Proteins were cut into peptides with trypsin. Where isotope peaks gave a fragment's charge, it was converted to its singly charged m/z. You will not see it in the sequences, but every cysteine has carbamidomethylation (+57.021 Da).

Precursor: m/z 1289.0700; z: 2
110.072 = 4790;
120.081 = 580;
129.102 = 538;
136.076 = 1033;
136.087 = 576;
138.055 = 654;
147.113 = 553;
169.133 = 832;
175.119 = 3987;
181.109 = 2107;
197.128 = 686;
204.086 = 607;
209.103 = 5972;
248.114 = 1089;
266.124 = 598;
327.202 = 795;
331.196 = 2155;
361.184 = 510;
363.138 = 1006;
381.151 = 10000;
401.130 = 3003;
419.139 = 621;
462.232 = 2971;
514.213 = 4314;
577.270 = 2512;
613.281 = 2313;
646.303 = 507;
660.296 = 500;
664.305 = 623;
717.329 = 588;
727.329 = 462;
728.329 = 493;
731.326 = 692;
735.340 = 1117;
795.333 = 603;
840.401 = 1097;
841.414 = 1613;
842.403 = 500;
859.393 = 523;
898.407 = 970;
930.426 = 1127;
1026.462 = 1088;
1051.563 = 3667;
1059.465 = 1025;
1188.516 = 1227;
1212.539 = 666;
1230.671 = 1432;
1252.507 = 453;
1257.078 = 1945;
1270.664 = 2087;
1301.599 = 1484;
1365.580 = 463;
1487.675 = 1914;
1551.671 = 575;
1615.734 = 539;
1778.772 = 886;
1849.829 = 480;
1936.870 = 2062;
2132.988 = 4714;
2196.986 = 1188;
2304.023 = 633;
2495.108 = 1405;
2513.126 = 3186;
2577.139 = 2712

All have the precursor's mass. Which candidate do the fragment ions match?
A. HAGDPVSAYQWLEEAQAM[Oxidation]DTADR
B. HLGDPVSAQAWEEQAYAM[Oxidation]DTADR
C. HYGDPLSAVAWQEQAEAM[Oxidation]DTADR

A
Count of matched b and y ions: 17 for A, 5 for B and 5 for C.

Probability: 0.99
Fragment ions:
imm. H	110.072
imm. Y	136.076
int. PV-CO	169.133
y1	175.119
a2	181.109
int. PV	197.128
b2	209.103
b3-H2O	248.114
b3	266.124
y3	361.184
b4-H2O	363.138
b4	381.151
y4	462.232
b6	577.270
y6-CH4SO	660.296
b7	664.305
b8-H2O	717.329
y7-CH4SO	731.326
b8	735.340
y7	795.333
y8-CH4SO	859.393
b9	898.407
y9-CH4SO	930.426
b10	1026.462
y10-CH4SO	1059.465
y11-CH4SO	1188.516
b11	1212.539
y11	1252.507
y12-CH4SO	1301.599
y12	1365.580
y13-CH4SO	1487.675
y13	1551.671
y14-CH4SO	1615.734
y16-CH4SO	1849.829
y17-CH4SO	1936.870
y19-CH4SO	2132.988
y19	2196.986
prec	2577.139